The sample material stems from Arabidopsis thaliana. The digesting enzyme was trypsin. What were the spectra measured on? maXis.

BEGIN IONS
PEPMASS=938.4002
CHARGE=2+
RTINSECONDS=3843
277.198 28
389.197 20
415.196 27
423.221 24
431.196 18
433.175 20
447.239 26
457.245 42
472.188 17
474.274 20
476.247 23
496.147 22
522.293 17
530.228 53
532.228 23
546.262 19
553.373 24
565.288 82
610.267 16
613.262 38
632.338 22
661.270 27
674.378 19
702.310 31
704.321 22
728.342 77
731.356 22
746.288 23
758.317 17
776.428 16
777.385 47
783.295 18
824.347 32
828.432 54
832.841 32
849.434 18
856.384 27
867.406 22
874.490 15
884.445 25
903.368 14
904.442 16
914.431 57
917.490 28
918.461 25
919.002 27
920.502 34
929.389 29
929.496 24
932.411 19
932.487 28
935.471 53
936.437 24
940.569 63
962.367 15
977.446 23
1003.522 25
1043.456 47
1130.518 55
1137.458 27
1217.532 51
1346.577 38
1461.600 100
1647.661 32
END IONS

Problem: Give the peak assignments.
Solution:
* 565.288 = y5+
* 728.342 = y6+ +Y
* 914.431 = y7+ +W
* 1043.456 = y8+ +E
* 1130.518 = y9+ +S
* 1217.532 = y10+ +S
* 1346.577 = y11+ +E
* 1461.600 = y12+ +D
* 1647.661 = y13+ +W
* 824.347 = y13++
* 415.196 = b3+ +DLW
* 530.228 = b4+ +D
* 746.288 = b6+ +ES
* 962.367 = b8+ +SE
* 929.389 = parent-H2O++

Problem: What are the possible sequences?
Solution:
#1 DLWDESSEWYSETTK	very high

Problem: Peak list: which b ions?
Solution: b3, b4, b6 and b8.

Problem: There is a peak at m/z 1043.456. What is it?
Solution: The peak at m/z 1043.456 is assigned to y8+, which represents the last 8 residues (EWYSETTK), charge 1+.

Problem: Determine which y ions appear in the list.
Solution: y5, y6, y7, y8, y9, y10, y11, y12 and y13.